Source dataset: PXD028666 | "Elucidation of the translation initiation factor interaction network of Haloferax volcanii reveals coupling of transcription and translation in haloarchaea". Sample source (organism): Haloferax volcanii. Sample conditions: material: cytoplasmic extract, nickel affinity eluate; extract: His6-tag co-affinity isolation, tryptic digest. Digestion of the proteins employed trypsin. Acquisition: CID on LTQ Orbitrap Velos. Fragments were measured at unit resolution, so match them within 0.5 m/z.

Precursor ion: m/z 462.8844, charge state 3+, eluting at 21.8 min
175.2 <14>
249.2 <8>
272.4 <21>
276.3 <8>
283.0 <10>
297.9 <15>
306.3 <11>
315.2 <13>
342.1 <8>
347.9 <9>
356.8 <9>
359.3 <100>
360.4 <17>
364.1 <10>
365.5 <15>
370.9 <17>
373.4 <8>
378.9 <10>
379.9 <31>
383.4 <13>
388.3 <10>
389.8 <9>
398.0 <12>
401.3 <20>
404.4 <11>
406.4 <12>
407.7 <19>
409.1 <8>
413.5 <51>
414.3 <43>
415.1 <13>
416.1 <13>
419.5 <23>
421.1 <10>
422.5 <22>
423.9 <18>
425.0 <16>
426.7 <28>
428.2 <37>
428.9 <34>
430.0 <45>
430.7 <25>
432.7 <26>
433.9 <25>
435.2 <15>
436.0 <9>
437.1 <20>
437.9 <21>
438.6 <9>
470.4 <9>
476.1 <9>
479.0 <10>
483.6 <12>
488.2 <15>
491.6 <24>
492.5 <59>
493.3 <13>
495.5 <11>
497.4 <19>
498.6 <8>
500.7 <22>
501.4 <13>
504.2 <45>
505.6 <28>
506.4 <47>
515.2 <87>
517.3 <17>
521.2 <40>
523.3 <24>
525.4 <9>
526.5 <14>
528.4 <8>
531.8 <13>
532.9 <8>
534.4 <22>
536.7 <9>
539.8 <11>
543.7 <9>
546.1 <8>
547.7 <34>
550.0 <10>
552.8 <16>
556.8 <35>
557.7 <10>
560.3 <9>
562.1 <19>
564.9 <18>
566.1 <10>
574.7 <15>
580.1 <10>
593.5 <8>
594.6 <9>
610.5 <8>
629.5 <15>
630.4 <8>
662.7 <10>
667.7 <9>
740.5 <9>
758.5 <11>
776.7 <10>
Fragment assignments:
- 175.2: y1
- 276.3: b2
- 359.3: y3
- 360.4: y3 isotope
- 379.9: y7^2 or b6^2
- 413.5: b3
- 528.4: b4
- 556.8: y10^2
- 629.5: y6 or b5
- 758.5: y7 or b6
Sequence: FQHDTENGVSPR
Posterior probability: 0.99
Modified residues: none | Molecular formula: C58H87N19O21 | Calculated mass: 1385.6324 Da | Mass error: -0.7 ppm | Intensity explained: 16% | Bond coverage: 5 of 11 | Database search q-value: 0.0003 | Precursor neutral mass: 1385.631 Da | Residues whose order the peaks leave open: F1-Q2, T5-V9, S10-P11